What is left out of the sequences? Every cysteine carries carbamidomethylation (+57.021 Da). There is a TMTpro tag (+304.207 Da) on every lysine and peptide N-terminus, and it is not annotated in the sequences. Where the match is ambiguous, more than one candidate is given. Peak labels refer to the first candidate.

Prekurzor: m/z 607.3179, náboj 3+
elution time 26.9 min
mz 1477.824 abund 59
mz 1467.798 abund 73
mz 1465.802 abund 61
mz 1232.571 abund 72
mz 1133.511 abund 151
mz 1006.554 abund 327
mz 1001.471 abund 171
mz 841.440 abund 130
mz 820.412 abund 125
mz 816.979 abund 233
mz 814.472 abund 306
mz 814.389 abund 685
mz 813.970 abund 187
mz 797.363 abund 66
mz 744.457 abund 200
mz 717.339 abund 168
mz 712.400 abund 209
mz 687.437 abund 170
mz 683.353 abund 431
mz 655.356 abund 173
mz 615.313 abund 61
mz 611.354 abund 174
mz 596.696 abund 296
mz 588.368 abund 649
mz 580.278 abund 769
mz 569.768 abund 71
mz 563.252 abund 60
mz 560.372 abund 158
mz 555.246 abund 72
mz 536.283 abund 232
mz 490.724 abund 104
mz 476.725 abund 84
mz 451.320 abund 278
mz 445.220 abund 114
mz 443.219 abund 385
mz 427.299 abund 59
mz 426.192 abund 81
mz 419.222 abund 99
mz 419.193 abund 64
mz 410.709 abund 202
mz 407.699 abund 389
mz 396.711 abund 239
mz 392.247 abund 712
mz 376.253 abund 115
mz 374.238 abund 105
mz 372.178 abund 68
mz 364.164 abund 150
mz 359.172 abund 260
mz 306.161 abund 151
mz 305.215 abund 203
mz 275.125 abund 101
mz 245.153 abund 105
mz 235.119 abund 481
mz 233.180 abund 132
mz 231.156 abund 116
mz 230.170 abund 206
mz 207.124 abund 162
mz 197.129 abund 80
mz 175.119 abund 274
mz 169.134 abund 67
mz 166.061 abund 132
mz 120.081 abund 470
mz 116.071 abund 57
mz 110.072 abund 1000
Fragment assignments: 175.119 y1, 306.161 y2, 443.219 y3, 580.278 y4, 717.339 y5, 359.172 y5 2+, 814.389 y6, 407.699 y6 2+, 1133.511 y9, 1232.571 y10, 392.247 b1, 588.368 b3, 687.437 b4, 744.457 b5, 1006.554 b7, 426.192 y3-NH3, 563.252 y4-NH3, 797.363 y6-NH3, 560.372 a3, 169.134 int. PV-CO, 197.129 int. PV, 207.124 int. PH-CO, 235.119 int. PH, 275.125 int. HH, 372.178 int. PHH, 419.193 int. VGFD, 615.313 int. PVVGFD, 110.072 imm H, 120.081 imm F, 305.215 tag ion
Rank 1: SPVVGFDPHHHMR
Certainty: secure
Modified residues: only the fixed ones
Molecular formula: C75[13C]7H123N23[15N]2O20S
Share of listed intensity explained: 62%
Protein match: Transducin-like enhancer protein 4 (TLE4, Q04727)
Protein positions: 419-431
Organism: Homo sapiens
Order not shown by the fragments: P2-V3, F6-D7
Probable second peptide in the scan: ACFHCETCK [z=3] - 451.320 y1, 536.283 b2, 611.354 y2, 683.353 b3, 712.400 y3, 820.412 b4, 841.440 y4, 1001.471 y5

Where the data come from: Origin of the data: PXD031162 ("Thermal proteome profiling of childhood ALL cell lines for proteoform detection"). Source organism: Homo sapiens. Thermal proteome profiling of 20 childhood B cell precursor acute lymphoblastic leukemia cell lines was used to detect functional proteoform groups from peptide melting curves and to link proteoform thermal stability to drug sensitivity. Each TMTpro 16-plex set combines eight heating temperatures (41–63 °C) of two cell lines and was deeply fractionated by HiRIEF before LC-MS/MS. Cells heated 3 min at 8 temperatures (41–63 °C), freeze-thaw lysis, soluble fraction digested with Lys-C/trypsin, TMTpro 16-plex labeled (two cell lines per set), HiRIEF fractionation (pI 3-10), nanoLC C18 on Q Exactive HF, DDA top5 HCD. Conditions of this sample: material: cells; health: childhood B cell precursor acute lymphoblastic leukemia; extract: soluble protein after heat treatment; fraction: 55. Enzyme used for proteolysis: trypsin. Acquisition: HCD on Q Exactive HF.